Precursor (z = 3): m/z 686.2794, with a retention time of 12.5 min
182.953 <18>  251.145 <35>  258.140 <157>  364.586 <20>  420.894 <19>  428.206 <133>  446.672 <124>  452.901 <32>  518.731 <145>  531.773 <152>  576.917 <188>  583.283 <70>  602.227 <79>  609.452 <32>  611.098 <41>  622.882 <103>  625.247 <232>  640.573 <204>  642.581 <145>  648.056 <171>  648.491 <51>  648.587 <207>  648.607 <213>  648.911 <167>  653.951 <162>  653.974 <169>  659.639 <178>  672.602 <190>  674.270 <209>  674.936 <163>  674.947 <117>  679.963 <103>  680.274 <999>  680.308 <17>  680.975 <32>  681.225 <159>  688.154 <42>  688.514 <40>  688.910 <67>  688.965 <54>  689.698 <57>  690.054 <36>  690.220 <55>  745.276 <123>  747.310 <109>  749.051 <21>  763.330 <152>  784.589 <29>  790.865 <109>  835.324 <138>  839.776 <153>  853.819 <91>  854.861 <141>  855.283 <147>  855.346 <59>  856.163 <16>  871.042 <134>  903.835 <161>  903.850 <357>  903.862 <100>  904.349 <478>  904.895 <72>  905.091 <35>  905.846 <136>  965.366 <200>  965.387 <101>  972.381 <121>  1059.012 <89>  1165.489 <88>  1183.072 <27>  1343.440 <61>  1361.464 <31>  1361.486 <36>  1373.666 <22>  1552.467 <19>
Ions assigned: 446.672 -> y6++; 518.731 -> b8++; 648.587 -> y14+++; 680.274 -> p-H2O+++; 681.225 -> y9++; 745.276 -> y10++; 903.850 -> y13++; 904.349 -> y13++ 13C; 972.381 -> y14++; 1165.489 -> b9; 1343.440 -> y9-H2O; 1361.464 -> y9
Best candidate: IHTSEKPY[Phospho]EY[Phospho]REC[Carbamidomethyl]GK
Confidence: fairly confident, 90%
Close rivals: nothing close
Calculated monoisotopic mass: 2055.8163 Da; Precursor error: +0.1 ppm; Bond coverage: 6 of 14; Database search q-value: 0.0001; Protein's organism: Homo sapiens; Observed mass: 2055.816 Da

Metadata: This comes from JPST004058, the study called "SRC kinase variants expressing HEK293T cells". Derived from Homo sapiens. Sample conditions: strain: HEK293T; material: cell lysate; extract: TiO2 phosphopeptide enrichment. Digestion enzyme: trypsin.